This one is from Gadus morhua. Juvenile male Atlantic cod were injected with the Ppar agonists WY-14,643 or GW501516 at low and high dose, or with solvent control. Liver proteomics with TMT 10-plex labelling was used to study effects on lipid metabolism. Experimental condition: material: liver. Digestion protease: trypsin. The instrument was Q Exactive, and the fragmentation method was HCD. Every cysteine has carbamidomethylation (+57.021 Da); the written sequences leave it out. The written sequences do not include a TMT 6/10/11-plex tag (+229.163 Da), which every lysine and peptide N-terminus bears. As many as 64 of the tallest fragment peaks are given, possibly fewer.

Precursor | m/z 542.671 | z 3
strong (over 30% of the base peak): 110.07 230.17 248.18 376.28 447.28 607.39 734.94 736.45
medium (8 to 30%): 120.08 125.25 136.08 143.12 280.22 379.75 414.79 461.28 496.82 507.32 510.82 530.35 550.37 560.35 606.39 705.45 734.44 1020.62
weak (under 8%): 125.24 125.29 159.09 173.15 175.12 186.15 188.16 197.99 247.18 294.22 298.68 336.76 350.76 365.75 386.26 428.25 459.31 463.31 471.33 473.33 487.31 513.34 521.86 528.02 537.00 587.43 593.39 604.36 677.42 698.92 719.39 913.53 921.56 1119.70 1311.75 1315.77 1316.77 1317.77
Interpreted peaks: y1 376.28; y2 507.32; y3 606.39; y4 705.45; b1 587.43; b1(2+) 294.22; b3(2+) 379.75; b4 921.56; b4(2+) 461.28; b5 1020.62; b5(2+) 510.82; b6 1119.70; b6(2+) 560.35; p-NH3(3+) 537.00; imm Y 136.08; whole tag 230.17
Candidates, best first:
* KNGYVVMK (prob. 0.99)
Elemental formula: C66[13C]12H131N14[15N]3O17S | Intensity explained: 36% | Bond coverage: 6 of 7 | Organism: Gadus morhua